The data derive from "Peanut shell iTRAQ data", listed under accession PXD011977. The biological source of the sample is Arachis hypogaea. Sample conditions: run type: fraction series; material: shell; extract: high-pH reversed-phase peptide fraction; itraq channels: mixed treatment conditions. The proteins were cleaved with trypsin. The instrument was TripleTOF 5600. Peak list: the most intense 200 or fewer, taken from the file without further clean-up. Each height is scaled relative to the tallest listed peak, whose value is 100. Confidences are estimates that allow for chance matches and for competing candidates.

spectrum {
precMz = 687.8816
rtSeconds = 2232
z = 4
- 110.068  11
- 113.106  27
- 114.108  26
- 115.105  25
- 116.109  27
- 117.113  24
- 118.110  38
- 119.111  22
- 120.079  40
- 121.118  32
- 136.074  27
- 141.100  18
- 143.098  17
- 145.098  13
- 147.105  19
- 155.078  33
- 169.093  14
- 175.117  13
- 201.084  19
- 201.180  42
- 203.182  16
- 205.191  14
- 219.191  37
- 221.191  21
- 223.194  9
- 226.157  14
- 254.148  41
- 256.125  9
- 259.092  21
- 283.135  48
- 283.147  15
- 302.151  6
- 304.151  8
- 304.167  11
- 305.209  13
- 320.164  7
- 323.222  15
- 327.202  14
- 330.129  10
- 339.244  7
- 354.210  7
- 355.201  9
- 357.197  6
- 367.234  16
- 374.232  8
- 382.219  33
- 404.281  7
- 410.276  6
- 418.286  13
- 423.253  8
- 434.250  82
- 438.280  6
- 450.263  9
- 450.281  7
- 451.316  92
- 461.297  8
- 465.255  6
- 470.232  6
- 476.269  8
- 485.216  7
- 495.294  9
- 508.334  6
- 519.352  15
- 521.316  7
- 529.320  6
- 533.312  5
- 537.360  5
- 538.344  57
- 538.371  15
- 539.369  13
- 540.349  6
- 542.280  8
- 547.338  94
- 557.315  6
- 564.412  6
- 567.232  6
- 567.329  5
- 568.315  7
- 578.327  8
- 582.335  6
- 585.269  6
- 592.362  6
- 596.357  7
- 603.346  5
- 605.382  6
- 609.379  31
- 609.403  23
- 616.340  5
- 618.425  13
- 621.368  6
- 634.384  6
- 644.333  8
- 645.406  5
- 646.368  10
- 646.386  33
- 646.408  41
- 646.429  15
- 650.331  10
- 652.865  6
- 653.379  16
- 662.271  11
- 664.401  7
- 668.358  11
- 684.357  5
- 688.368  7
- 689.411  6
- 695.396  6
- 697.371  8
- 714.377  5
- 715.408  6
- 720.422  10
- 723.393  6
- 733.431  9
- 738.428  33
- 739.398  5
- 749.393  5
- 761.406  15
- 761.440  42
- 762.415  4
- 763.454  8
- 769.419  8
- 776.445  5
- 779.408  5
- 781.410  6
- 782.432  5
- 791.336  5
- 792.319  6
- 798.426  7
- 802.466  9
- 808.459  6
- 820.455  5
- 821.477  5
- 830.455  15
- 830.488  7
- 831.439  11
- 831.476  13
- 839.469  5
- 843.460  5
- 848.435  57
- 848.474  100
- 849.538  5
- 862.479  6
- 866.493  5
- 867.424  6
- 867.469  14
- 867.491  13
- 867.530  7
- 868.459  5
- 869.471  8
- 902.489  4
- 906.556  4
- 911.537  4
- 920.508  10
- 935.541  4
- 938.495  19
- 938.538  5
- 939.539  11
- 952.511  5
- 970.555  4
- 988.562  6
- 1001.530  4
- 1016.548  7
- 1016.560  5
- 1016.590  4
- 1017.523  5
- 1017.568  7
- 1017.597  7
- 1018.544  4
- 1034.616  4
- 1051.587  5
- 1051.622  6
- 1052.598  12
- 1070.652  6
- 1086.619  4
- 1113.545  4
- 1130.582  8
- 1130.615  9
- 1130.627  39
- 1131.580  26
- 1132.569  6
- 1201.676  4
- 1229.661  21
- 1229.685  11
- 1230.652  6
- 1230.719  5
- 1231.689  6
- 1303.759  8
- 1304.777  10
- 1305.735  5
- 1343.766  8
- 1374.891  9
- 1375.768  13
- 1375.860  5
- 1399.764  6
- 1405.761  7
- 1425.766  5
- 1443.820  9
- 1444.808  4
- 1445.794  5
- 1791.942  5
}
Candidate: [+304.2054]-ELVN[+0.9840]SPANVLTPGVLAEEASK[+304.2054] selected as M+1
Certainty: 0.80
Also possible: [+304.2054]-ELVN[+0.9840]SPAN[+0.9840]VLTPGVLAEEASK[+304.2054] - 0.10
The 1 Da shift has two readings: isotope or deamidation.
Measured neutral mass: 2747.497 Da (M+1 peak)
Labelled peaks (first sequence): b5 848.47, b2 547.34, y1 451.32, b1 434.25, y2 538.34, b4 761.44, b3 646.41, internal-PGV 254.15, tag reporter 118.11, y4 738.43, tag reporter 121.12, y3 609.38, tag reporter 113.11, tag reporter 116.11, tag reporter 114.11, tag reporter 115.11, tag reporter 117.11, tag reporter 119.11, b9 1229.66, y6 938.50, internal-PGVL 367.23, b5-H2O 830.46, a2 519.35, internal-NVL 327.20, y5 867.47, a3 618.43, whole tag 305.21, y7 isotope 1052.60, b5-NH3 831.44, y6-H2O 920.51, y4-H2O 720.42, internal-AEE 330.13, internal-PANVL 495.29, b8 1130.62, b11 1443.82, y11 1405.76, b7 1016.55, y2-NH3 521.32, y3-NH3 592.36, b2-H2O 529.32, y10^2+ 652.87, a7 988.56, y8-NH3^2+ 567.33, b11-H2O 1425.77, y14^2+ 866.49, y7 1051.59, a9 1201.68